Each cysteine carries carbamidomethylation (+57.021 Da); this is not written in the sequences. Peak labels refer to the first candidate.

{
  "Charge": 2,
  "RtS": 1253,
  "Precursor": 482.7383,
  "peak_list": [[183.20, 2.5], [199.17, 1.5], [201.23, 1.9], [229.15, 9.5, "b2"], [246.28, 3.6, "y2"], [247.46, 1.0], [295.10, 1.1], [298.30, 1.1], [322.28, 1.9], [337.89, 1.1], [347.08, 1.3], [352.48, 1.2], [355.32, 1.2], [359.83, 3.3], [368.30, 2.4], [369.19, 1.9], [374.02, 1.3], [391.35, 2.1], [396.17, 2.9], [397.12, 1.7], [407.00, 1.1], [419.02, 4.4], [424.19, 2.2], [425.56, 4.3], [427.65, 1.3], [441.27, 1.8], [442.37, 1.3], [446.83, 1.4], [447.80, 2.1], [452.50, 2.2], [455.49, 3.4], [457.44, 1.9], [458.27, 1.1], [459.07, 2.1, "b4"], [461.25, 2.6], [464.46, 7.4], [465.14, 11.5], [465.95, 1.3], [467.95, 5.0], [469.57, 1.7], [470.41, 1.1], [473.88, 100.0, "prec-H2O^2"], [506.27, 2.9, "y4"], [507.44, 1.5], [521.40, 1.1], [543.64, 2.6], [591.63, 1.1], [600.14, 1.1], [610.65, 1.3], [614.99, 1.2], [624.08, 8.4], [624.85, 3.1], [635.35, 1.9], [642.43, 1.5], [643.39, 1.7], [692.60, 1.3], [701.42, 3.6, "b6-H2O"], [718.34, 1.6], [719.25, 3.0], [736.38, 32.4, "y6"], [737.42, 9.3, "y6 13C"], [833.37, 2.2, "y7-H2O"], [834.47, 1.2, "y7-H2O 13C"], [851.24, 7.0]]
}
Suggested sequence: IDTEMEVK (confident)
Mods: none
Error: +3.9 ppm
Explained intensity: 56%
Backbone bonds with an ion: 3 of 7
Protein match: Aconitate hydratase (Tb10.61.2880, Q388J9)
Protein's organism: Trypanosoma brucei

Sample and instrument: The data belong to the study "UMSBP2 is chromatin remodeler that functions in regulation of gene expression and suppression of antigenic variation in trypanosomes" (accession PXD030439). Species: Trypanosoma brucei. Cell lysate passed over TbUMSBP2 affinity column; high-salt eluates separated by SDS-PAGE, bands excised and trypsin-digested; peptides analysed by LC-MS/MS on LTQ Orbitrap. Recorded for this sample: material: cell lysate; treatment: affinity pull-down with TbUMSBP2 bait; extract: high-salt eluate, SDS-PAGE gel band, tryptic digest. The protease used was trypsin. Spectra were acquired by CID fragmentation; the instrument was LTQ Orbitrap. MS2 resolution: low (0.5 m/z tolerance).